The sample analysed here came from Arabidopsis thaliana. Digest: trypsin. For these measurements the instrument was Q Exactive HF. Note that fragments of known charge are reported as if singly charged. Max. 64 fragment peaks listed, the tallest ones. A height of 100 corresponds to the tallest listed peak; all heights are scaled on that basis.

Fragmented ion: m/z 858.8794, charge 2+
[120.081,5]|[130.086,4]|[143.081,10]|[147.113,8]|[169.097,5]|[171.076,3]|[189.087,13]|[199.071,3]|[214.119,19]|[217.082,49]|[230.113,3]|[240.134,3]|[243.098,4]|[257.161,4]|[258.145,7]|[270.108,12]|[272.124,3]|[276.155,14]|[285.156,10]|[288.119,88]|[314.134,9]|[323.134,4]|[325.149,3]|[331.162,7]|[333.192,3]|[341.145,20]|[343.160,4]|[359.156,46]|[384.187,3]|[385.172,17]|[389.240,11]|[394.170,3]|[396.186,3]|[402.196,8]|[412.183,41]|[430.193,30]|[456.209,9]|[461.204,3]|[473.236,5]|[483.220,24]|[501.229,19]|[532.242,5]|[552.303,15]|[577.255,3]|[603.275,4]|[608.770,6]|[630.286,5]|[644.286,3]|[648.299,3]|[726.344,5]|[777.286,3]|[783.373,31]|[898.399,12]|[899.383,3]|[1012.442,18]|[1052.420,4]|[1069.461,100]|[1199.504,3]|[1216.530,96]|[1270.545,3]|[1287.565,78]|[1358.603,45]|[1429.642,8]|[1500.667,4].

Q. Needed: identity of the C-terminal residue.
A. Lysine, i.e. K.

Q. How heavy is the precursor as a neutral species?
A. It is 1715.744 Da, since (m/z − 1.00728) × 2 gives that value.

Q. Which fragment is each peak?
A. y1+ +K 147.113, y2+ +E 276.155, y3+ +L 389.240, y4+ +Y 552.303, y5+ +C(pam) 726.344, y6+ +G 783.373, y7+ +D 898.399, y8+ +N 1012.442, y9+ +G 1069.461, y10+ +F 1216.530, y10++ 608.770, y11+ +A 1287.565, y11++ 644.286, y12+ +A 1358.603, y13+ +A 1429.642, y14+ +A 1500.667, b2+ +SE 217.082, b3+ +A 288.119, b4+ +A 359.156, b5+ +A 430.193, b6+ +A 501.229, b7+ +F 648.299, y1-NH3+ 130.086, y2-H2O+ 258.145, y10-NH3+ 1199.504, y11-NH3+ 1270.545, b2-H2O+ 199.071, b3-H2O+ 270.108, b4-H2O+ 341.145, b5-H2O+ 412.183, b6-H2O+ 483.220, b7-H2O+ 630.286, a2+ 189.087, a4+ 331.162, a5+ 402.196, a6+ 473.236, int AA 143.081, int AAA 214.119, int EAA 272.124, int AAAA 285.156, int EAAA 343.160, imm. F 120.081

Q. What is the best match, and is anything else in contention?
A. SEAAAAFGNDGC(pam)YLEK
Confidence in the match: 90%